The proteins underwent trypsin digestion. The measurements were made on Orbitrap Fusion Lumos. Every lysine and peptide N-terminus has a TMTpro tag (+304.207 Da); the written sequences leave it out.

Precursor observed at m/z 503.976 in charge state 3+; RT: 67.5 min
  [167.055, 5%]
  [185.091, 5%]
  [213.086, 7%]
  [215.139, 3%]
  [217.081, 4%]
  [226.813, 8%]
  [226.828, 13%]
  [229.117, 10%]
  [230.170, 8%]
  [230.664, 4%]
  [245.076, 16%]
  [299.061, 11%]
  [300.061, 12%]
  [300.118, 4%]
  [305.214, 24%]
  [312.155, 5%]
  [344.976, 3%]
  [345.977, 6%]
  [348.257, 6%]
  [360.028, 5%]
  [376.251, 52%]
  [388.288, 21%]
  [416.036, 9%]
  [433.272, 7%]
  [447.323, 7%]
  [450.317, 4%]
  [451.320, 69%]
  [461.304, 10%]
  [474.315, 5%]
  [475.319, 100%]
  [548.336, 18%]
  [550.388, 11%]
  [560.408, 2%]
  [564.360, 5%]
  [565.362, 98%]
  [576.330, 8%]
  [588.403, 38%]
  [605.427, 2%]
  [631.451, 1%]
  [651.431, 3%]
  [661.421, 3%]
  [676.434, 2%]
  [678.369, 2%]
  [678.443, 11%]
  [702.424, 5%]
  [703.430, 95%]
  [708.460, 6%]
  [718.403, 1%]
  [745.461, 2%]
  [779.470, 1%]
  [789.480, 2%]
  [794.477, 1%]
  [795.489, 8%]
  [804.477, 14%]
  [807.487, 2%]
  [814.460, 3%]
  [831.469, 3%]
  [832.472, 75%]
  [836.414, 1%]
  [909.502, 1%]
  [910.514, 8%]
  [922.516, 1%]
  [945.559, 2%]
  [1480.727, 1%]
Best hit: AVLDELNK
Chance of being right: 0.99
Monoisotopic mass: 1508.9059 Da
Backbone bonds with an ion: 7 of 7
Order not fixed by the main ion series: none
Fragment ions: [(217.081, "int DE-CO"), (229.117, "int LD"), (245.076, "int DE"), (305.214, "tag ion"), (348.257, "a1"), (376.251, "b1"), (447.323, "a2"), (451.320, "y1"), (475.319, "b2"), (548.336, "y2-NH3"), (560.408, "a3"), (565.362, "y2"), (588.403, "b3"), (661.421, "y3-NH3"), (678.443, "y3"), (703.430, "b4"), (789.480, "y4-H2O"), (804.477, "a5"), (807.487, "y4"), (814.460, "b5-H2O"), (832.472, "b5"), (922.516, "y5"), (945.559, "b6")]